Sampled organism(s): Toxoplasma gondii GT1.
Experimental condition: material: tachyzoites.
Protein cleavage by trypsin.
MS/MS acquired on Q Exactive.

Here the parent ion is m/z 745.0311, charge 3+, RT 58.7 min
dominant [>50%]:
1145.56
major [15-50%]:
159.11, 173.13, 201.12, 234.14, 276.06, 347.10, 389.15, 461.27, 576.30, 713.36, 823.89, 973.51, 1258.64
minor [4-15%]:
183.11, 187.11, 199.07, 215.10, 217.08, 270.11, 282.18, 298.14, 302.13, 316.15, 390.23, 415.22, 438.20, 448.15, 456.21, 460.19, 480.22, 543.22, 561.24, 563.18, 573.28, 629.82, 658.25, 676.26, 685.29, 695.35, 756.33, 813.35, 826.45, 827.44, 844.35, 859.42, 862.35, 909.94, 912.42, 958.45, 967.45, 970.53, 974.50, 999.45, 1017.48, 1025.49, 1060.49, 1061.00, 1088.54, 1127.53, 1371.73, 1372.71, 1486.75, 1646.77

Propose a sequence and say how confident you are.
{"LSVDTAC(+57.02)DLIGDFLHDAGVSK": 0.99}

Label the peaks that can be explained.
b11 1145.56 | y12 1258.64 | b2 201.12 | y7 713.36 | internal C(+57.02)DL 389.15 | a2 173.13 | y5 461.27 | y2 234.14 | y6 576.30 | internal C(+57.02)D 276.06 | y9 973.51 | y15++ 823.89 | internal AC(+57.02)D 347.10 | b10 1088.54 | y18++ 967.45 | b3-H2O 282.18 | y8 826.45 | y11++ 573.28 | y13 1371.73 | y16++ 859.42 | y14 1486.75 | y12++ 629.82 | internal AC(+57.02)DL 460.19 | y17++ 909.94 | internal SVD 302.13 | b11-H2O 1127.53 | y4 390.23 | y4-NH3++ 187.11 | internal DTAC(+57.02) 448.15 | internal VD 215.10 | y15 1646.77 | internal DT 217.08 | b4 415.22 | y18-H2O++ 958.45 | internal DT-H2O 199.07 | internal VDT-H2O 298.14 | internal VDT 316.15 | b2-H2O 183.11 | b8-H2O 844.35 | y20++ 1060.49 | y7-H2O 695.35 | b8 862.35